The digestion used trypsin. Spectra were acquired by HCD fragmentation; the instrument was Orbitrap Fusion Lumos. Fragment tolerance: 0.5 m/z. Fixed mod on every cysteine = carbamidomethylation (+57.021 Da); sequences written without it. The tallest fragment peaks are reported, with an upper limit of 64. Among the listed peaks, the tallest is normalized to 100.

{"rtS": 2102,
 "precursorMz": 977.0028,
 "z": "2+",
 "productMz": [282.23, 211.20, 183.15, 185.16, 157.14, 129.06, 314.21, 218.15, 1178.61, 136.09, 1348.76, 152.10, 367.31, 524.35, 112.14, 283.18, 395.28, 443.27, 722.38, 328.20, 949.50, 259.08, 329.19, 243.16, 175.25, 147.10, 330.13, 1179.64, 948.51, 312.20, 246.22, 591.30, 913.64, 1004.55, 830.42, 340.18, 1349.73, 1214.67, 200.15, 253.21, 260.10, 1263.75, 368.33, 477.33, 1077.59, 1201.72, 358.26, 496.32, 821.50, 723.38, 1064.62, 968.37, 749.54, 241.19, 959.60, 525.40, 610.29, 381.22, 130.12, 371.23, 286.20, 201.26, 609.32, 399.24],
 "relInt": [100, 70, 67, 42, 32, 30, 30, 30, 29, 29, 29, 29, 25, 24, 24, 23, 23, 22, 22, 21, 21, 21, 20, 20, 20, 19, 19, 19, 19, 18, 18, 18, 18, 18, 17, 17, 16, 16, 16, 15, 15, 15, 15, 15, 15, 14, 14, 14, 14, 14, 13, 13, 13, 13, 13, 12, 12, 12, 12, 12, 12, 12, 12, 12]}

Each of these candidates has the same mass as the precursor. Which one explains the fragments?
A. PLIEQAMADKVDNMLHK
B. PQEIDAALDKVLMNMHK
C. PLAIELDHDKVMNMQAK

Answer: C
The counts of b and y ions that match are 2 for A, 2 for B and 14 for C.

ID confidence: very high, 99%
What each peak is:
- b3, 282.23
- b2, 211.20
- a2, 183.15
- y1-H2O, 129.06
- y2, 218.15
- a4, 367.31
- b5, 524.35
- b4, 395.28
- y6, 722.38
- y3-H2O, 328.20
- y8, 949.50
- y1, 147.10
- y5, 591.30
- b9, 1004.55
- b11-NH3, 1214.67
- y2-H2O, 200.15
- y4, 477.33
- y10, 1201.72
- a5, 496.32
- y7, 821.50
- y9, 1064.62